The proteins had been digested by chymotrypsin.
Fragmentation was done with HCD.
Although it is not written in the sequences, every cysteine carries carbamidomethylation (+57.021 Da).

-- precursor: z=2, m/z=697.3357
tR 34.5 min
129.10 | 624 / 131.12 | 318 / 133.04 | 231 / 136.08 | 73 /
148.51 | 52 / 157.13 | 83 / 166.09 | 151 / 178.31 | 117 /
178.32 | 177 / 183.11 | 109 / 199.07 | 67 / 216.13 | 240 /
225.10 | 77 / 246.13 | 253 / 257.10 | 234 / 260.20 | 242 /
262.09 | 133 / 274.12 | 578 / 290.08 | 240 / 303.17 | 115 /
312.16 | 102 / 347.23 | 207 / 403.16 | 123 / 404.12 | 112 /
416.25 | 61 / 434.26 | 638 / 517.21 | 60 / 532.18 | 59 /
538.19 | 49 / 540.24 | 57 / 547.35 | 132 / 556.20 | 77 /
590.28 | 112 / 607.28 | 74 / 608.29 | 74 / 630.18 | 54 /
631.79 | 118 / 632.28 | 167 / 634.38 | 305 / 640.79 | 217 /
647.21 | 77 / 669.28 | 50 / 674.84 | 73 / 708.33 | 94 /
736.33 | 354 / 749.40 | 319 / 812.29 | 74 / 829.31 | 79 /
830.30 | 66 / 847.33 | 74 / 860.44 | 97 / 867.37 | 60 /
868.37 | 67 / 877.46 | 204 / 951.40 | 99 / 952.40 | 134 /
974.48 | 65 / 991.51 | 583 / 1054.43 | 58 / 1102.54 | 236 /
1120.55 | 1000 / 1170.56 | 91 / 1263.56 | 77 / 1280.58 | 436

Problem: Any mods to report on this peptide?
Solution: No, nothing to report.

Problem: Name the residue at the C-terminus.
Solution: Leucine or isoleucine, symbol L/I.

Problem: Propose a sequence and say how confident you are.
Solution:
1. ICENQDSISSKL	0.99

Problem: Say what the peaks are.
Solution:
133.04,imm. C(cam)
216.13,int SK
246.13,a2
260.20,y2
262.09,int CE-CO
274.12,b2
290.08,int CE
303.17,int SSK
347.23,y3
403.16,b3
404.12,int CEN
416.25,y4-H2O
434.26,y4
517.21,b4
532.18,int CENQ
547.35,y5
631.79,b11^2+
632.28,y11-NH3^2+
634.38,y6
640.79,y11^2+
749.40,y7
829.31,b7-H2O
830.30,b7-NH3
847.33,b7
860.44,y8-NH3
877.46,y8
974.48,y9-NH3
991.51,y9
1102.54,y10-H2O
1120.55,y10
1263.56,y11-NH3
1280.58,y11

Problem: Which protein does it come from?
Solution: Albumin (ALB, P02768), residues 288 to 299.

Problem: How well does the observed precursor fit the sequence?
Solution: Calculation gives m/z 697.3350, hence an error of +1.0 ppm.

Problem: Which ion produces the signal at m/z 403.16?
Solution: The identity of the m/z 403.16 peak is b3: the first 3 residues (ICE), charge 1+.

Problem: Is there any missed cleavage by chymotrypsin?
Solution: None were missed.